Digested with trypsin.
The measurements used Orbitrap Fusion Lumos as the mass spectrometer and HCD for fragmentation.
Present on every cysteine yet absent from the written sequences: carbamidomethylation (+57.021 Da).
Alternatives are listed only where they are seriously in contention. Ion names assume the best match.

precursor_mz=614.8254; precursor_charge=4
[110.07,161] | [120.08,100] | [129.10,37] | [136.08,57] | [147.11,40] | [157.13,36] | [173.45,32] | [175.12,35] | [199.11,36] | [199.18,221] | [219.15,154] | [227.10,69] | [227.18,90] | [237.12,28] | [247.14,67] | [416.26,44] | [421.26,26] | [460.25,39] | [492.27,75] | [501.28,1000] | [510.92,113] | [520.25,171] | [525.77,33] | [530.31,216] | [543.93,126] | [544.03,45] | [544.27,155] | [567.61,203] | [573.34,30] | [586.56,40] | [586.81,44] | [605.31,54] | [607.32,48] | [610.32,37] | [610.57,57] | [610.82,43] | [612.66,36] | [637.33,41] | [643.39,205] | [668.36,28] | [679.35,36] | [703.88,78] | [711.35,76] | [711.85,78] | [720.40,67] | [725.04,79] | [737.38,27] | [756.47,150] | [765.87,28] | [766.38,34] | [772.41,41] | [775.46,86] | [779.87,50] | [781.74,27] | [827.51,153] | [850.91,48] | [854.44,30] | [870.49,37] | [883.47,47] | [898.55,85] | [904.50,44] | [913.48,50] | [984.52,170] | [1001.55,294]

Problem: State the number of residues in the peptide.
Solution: Number of residues: 22.

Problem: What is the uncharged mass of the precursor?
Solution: 2455.272 Da, the result of (m/z minus 1.00728) times 4.

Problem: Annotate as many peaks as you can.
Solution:
| m/z | ion |
|---|---|
| 110.07 | immonium H |
| 136.08 | immonium Y |
| 175.12 | y(1) |
| 199.18 | internal-LL-CO |
| 227.18 | internal-LL |
| 416.26 | y(3) |
| 421.26 | b(4) |
| 520.25 | b(14)+++ |
| 525.77 | b(9)++ |
| 530.31 | y(4) |
| 543.93 | b(15)+++ |
| 544.03 | y(19)++++ |
| 544.27 | b(15)+++ isotope |
| 567.61 | b(16)+++ |
| 586.56 | y(21)++++ |
| 586.81 | y(21)++++ isotope |
| 605.31 | b(17)+++ |
| 607.32 | y(16)+++ |
| 610.32 | prec-H2O++++ |
| 610.57 | prec-NH3++++ |
| 610.82 | prec-NH3++++ isotope |
| 637.33 | b(6) |
| 643.39 | y(5) |
| 668.36 | y(12)++ |
| 679.35 | y(18)+++ |
| 703.88 | y(13)++ |
| 711.35 | b(13)++ |
| 711.85 | b(13)++ isotope |
| 725.04 | y(19)+++ |
| 756.47 | y(6) |
| 772.41 | y(14)++ |
| 779.87 | b(14)++ |
| 781.74 | y(21)+++ |
| 827.51 | y(7) |
| 850.91 | b(16)++ |
| 898.55 | y(8) |
| 913.48 | b(8) |

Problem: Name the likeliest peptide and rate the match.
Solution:
- LGIHTDIYHANEGHAALLNLQR, confident